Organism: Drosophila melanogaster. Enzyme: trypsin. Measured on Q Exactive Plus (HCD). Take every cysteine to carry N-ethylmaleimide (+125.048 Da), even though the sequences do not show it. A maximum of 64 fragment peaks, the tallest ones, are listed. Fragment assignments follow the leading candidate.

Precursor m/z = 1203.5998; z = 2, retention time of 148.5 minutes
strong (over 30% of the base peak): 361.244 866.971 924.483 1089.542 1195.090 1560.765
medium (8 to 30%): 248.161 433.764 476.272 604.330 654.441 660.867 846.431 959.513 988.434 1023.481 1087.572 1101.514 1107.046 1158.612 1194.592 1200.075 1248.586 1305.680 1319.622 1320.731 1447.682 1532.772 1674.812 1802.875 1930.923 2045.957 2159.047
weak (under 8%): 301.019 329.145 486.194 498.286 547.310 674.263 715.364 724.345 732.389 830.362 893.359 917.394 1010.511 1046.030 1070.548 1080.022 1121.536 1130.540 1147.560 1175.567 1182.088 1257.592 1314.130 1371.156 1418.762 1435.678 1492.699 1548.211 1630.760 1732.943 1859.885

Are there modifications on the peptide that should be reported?
No, there is none to report.

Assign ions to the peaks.
- y2 +TK, 248.161
- y3 +I, 361.244
- y4 +D, 476.272
- y5 +A, 547.310
- y6 +G, 604.330
- y7 +Q, 732.389
- y8 +N, 846.431
- y9 +I, 959.513
- y10 +Q, 1087.572
- y11 +A, 1158.612
- y12 +F, 1305.680
- y13 +L, 1418.762
- y16 +RSA, 1732.943
- y16^2, 866.971
- y17^2 +D, 924.483
- y19^2 +GD, 1010.511
- y20^2 +A, 1046.030
- y21^2 +S, 1089.542
- b7, 674.263
- b8 +R, 830.362
- b9 +S, 917.394
- b10 +A, 988.434
- b11 +L, 1101.514
- b12 +F, 1248.586
- b13 +A, 1319.622
- b14 +Q, 1447.682
- b14^2, 724.345
- b15 +I, 1560.765
- b16 +N, 1674.812
- b17 +Q, 1802.875
- b18 +G, 1859.885
- b19 +A, 1930.923
- b20 +D, 2045.957
- b20^2, 1023.481
- b21 +I, 2159.047
- b21^2, 1080.022
- b22^2 +T, 1130.540
- y7-NH3, 715.364
- y10-NH3, 1070.548
- b22-H2O^2, 1121.536
- a15, 1532.772
- parent-H2O^2, 1194.592
- parent-NH3^2, 1195.090

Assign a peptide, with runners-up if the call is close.
1) LDSAGDDRSALFAQINQGADITK - 99%